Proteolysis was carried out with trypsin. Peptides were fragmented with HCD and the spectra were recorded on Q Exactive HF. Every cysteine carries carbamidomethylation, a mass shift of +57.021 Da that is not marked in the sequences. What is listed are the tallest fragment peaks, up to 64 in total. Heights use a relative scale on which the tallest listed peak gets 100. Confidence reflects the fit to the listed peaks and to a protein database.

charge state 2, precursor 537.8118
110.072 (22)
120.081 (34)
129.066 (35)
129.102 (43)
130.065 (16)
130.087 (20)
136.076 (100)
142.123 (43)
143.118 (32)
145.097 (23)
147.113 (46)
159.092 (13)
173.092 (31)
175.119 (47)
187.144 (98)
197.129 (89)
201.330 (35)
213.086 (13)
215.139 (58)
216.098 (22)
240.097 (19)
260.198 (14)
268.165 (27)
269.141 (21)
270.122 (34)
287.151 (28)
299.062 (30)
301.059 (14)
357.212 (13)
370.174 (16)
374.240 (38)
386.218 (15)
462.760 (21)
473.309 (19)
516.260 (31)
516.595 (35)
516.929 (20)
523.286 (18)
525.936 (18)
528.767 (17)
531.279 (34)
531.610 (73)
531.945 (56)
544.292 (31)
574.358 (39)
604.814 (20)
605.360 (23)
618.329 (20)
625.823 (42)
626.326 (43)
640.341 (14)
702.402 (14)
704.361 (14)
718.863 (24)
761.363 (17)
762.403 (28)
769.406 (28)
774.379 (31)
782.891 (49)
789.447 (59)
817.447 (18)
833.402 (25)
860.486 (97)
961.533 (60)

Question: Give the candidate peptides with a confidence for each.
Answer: ITASQTVNIK
Match confidence: firm

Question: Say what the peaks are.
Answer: a2 (187.14), y8 (860.49), b2-H2O (197.13), y9 (961.53), y7 (789.45), b2 (215.14), y1 (147.11), y1-H2O (129.10), y5 (574.36), y3 (374.24), b3-H2O (268.17), y1-NH3 (130.09), y4 (473.31), y2 (260.20), y3-NH3 (357.21)

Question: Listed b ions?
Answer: b2.

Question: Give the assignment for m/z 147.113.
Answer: Ion: y1. m/z: 147.113. Corresponds to the last residue (K), charge 1+.

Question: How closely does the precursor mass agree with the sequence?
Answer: Using the theoretical m/z of 537.8113, one obtains an error of +0.9 ppm.